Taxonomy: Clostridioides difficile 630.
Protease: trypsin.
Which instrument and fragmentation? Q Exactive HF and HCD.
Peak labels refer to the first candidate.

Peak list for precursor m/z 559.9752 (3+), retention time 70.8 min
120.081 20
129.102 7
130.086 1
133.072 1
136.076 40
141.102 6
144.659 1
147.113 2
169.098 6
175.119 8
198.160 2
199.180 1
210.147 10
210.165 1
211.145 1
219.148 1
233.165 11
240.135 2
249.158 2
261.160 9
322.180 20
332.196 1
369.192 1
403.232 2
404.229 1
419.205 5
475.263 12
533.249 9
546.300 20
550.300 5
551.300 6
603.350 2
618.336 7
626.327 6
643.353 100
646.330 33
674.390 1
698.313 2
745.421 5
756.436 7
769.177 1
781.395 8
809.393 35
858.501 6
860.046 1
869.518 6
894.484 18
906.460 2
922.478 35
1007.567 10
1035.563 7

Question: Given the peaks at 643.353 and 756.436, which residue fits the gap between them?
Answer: The peaks are 113.083 apart, matching leucine or isoleucine (L/I) with residue mass 113.084.

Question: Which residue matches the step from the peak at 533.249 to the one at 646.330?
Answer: The gap is 113.081, which matches leucine or isoleucine (L/I), residue mass 113.084.

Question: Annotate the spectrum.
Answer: immonium F at 120.081; immonium Y at 136.076; internal PA-CO at 141.102; internal PA at 169.098; y1 at 175.119; internal LP at 211.145; internal PAA at 240.135; y6++ at 322.180; y3 at 404.229; b3 at 419.205; y4 at 475.263; b4 at 533.249; y5 at 546.300; a5 at 618.336; y6-NH3 at 626.327; y6 at 643.353; b5 at 646.330; y7 at 756.436; a6 at 781.395; b6 at 809.393; y8 at 869.518; a7 at 894.484; b7 at 922.478; a8 at 1007.567; b8 at 1035.563

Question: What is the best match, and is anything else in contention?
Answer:
1) RFDNLYLLPAAQTR [0.99]

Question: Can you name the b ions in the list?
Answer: b3, b4, b5, b6, b7 and b8.

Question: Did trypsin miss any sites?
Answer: 1 altogether: after R1.

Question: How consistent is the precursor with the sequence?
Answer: m/z calculated: 559.9739. Resulting error: +2.3 ppm.